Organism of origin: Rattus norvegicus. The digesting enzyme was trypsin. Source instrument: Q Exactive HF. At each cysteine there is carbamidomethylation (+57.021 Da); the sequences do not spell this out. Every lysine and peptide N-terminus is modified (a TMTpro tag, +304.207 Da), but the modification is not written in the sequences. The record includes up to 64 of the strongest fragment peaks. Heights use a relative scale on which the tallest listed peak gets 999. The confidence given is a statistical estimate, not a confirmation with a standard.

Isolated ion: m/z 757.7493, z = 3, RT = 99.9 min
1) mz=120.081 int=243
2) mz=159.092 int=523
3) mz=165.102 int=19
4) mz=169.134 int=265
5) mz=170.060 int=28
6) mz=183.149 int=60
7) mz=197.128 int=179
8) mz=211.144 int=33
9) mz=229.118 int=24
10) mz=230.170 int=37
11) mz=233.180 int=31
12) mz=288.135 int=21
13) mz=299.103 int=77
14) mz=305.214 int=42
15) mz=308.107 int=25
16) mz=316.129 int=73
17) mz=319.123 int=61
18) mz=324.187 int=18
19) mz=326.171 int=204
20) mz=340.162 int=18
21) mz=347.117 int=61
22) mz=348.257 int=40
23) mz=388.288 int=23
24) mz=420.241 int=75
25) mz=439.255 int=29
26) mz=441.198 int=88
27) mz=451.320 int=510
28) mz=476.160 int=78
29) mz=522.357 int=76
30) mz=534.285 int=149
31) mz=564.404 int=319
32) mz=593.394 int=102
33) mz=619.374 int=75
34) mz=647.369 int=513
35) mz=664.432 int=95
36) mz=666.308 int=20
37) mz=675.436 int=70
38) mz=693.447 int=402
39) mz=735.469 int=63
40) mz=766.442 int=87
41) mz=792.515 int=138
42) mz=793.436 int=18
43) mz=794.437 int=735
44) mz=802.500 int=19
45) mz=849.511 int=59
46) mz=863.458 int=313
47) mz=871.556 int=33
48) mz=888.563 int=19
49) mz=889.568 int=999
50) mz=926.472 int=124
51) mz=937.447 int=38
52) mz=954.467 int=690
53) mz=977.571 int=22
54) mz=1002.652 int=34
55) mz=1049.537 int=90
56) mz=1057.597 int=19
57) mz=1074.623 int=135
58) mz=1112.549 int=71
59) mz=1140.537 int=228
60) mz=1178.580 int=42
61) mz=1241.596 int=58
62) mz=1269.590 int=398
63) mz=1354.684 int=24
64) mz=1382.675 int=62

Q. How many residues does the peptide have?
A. 13 residues long.

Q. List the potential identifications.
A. DNLFCWEIPVEIK
Estimated confidence: 99%
Competing matches: none found

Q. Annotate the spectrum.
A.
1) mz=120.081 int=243 [immonium F]
2) mz=159.092 int=523 [immonium W]
3) mz=165.102 int=19 [unassigned]
4) mz=169.134 int=265 [int. PV-CO]
5) mz=170.060 int=28 [unassigned]
6) mz=183.149 int=60 [int. IP-CO]
7) mz=197.128 int=179 [int. PV]
8) mz=211.144 int=33 [int. IP]
9) mz=229.118 int=24 [int. VE]
10) mz=230.170 int=37 [unassigned]
11) mz=233.180 int=31 [unassigned]
12) mz=288.135 int=21 [int. WE-CO]
13) mz=299.103 int=77 [unassigned]
14) mz=305.214 int=42 [whole tag]
15) mz=308.107 int=25 [int. FC]
16) mz=316.129 int=73 [int. WE]
17) mz=319.123 int=61 [int. CW-CO]
18) mz=324.187 int=18 [unassigned]
19) mz=326.171 int=204 [int. PVE]
20) mz=340.162 int=18 [unassigned]
21) mz=347.117 int=61 [int. CW]
22) mz=348.257 int=40 [unassigned]
23) mz=388.288 int=23 [unassigned]
24) mz=420.241 int=75 [b(1)]
25) mz=439.255 int=29 [int. EIPV]
26) mz=441.198 int=88 [unassigned]
27) mz=451.320 int=510 [y(1)]
28) mz=476.160 int=78 [int. CWE]
29) mz=522.357 int=76 [unassigned]
30) mz=534.285 int=149 [b(2)]
31) mz=564.404 int=319 [y(2)]
32) mz=593.394 int=102 [unassigned]
33) mz=619.374 int=75 [a(3)]
34) mz=647.369 int=513 [b(3)]
35) mz=664.432 int=95 [unassigned]
36) mz=666.308 int=20 [unassigned]
37) mz=675.436 int=70 [y(3)-H2O]
38) mz=693.447 int=402 [y(3)]
39) mz=735.469 int=63 [unassigned]
40) mz=766.442 int=87 [a(4)]
41) mz=792.515 int=138 [y(4)]
42) mz=793.436 int=18 [unassigned]
43) mz=794.437 int=735 [b(4)]
44) mz=802.500 int=19 [unassigned]
45) mz=849.511 int=59 [unassigned]
46) mz=863.458 int=313 [unassigned]
47) mz=871.556 int=33 [y(5)-H2O]
48) mz=888.563 int=19 [unassigned]
49) mz=889.568 int=999 [y(5)]
50) mz=926.472 int=124 [a(5)]
51) mz=937.447 int=38 [b(5)-NH3]
52) mz=954.467 int=690 [b(5)]
53) mz=977.571 int=22 [unassigned]
54) mz=1002.652 int=34 [y(6)]
55) mz=1049.537 int=90 [unassigned]
56) mz=1057.597 int=19 [unassigned]
57) mz=1074.623 int=135 [unassigned]
58) mz=1112.549 int=71 [a(6)]
59) mz=1140.537 int=228 [b(6)]
60) mz=1178.580 int=42 [unassigned]
61) mz=1241.596 int=58 [a(7)]
62) mz=1269.590 int=398 [b(7)]
63) mz=1354.684 int=24 [a(8)]
64) mz=1382.675 int=62 [b(8)]

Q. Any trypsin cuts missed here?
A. No site was missed.

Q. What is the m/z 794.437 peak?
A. What appears at m/z 794.437 is b(4), namely the first 4 residues (DNLF), charge 1+.

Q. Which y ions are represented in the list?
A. y1, y2, y3, y4, y5 and y6.

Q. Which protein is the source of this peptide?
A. NPC intracellular cholesterol transporter 2 (Npc2, F7FJQ3), residues 168 to 180.